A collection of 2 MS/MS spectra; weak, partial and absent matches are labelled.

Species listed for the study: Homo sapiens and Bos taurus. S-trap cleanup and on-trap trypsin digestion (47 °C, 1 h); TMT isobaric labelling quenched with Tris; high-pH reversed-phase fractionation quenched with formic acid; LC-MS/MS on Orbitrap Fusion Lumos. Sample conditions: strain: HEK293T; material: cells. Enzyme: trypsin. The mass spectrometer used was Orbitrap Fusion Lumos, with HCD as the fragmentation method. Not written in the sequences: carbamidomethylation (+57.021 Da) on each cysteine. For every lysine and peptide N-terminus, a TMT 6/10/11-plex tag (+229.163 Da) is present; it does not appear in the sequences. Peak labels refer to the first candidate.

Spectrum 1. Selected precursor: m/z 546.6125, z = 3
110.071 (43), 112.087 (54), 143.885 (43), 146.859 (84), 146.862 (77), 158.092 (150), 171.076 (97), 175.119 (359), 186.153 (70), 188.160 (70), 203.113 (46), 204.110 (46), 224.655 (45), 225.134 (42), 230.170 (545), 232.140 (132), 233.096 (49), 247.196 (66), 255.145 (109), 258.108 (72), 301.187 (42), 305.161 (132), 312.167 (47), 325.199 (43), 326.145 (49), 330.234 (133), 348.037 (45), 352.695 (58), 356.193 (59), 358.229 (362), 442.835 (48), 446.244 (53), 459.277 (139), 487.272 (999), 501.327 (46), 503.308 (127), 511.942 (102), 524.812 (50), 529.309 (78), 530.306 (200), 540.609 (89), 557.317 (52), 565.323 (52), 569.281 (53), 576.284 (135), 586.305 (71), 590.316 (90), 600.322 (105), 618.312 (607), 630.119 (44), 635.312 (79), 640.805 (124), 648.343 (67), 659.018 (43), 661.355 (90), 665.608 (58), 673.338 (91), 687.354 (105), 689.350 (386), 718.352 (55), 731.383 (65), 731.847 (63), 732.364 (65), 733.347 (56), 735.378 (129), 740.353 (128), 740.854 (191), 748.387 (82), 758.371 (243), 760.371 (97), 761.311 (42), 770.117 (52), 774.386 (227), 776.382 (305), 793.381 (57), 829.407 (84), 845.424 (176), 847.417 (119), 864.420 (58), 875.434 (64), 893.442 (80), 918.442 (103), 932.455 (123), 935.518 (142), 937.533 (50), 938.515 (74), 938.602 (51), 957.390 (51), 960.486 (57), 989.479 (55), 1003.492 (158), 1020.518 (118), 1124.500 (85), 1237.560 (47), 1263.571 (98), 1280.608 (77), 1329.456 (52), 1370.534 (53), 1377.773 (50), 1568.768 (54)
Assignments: 175.119 = y1 +R, 232.140 = y2 +G, 352.695 = y6^2+, 1020.518 = y10, 576.284 = y11^2+ +M, 1280.608 = y12 +E, 640.805 = y12^2+, 358.229 = b1 +Q, 487.272 = b2 +E, 618.312 = b3 +M, 689.350 = b4 +A, 776.382 = b5 +S, 847.417 = b6 +A, 732.364 = b12^2+, 158.092 = y1-NH3, 687.354 = y6-NH3, 774.386 = y7-NH3, 845.424 = y8-NH3, 932.455 = y9-NH3, 1263.571 = y12-NH3, 758.371 = b5-H2O, 829.407 = b6-H2O, 330.234 = a1, 459.277 = a2, 590.316 = a3, 661.355 = a4, 748.387 = a5, 540.609 = precursor-H2O^3+, 112.087 = imm. R-NH3, 230.170 = intact tag
Assignment: QEMASASSSQR[Methyl]GR - possible
Neutral mass: 1636.816 Da

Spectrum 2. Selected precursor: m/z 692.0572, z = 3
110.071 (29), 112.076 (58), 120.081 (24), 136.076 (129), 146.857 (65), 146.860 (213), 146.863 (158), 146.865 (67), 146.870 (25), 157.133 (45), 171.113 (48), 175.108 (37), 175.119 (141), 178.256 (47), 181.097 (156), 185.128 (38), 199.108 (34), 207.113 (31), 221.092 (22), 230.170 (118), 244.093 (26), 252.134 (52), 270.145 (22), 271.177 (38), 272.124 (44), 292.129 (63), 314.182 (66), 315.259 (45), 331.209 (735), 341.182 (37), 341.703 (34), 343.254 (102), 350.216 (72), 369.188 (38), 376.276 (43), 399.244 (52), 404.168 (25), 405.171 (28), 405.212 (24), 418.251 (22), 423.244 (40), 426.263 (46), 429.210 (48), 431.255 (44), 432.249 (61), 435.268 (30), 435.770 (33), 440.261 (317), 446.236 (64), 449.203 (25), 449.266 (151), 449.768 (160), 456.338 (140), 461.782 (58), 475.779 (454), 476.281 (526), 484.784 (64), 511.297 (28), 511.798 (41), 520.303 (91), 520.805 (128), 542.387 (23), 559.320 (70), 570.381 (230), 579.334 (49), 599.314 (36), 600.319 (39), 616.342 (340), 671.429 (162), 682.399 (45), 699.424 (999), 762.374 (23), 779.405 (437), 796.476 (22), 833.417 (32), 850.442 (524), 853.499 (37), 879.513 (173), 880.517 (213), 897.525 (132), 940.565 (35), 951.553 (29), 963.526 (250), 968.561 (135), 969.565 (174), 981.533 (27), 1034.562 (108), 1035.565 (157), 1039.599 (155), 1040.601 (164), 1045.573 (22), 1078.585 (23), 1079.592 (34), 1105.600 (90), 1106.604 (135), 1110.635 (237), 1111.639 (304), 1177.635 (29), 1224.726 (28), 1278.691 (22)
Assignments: 175.119 = y1 +R, 779.405 = y6, 850.442 = y7 +A, 963.526 = y8 +I, 1034.562 = y9 +A, 1105.600 = y10 +A, 343.254 = b1 +I, 456.338 = b2 +I, 570.381 = b3 +N, 699.424 = b4 +E, 796.476 = b5 +P, 897.525 = b6 +T, 968.561 = b7 +A, 1039.599 = b8 +A, 1110.635 = b9 +A, 833.417 = y7-NH3, 682.399 = b4-NH3, 879.513 = b6-H2O, 315.259 = a1, 542.387 = a3, 671.429 = a4, 940.565 = a7, 157.133 = int AI-CO, 171.113 = int GL, 181.097 = int PT-H2O, 185.128 = int AI, 199.108 = int PT, 221.092 = int YG, 244.093 = int NE, 252.134 = int PTA-H2O, 270.145 = int PTA, 292.129 = int AYG, 341.182 = int PTAA, 405.212 = int IAYG, 449.203 = int YGLD, 136.076 = imm. Y, 230.170 = intact tag, 880.517 = b6-H2O isotope, 969.565 = b7 isotope, 1035.565 = y9 isotope, 1040.601 = b8 isotope, 1106.604 = y10 isotope, 1111.639 = b9 isotope
Assignment: IINEPTAAAIAYGLDRR as its M+1 isotope - probable
From protein: Heat shock 70 kDa protein 6 (HSPA6, P17066); Neutral mass: 2073.150 Da (M+1 peak)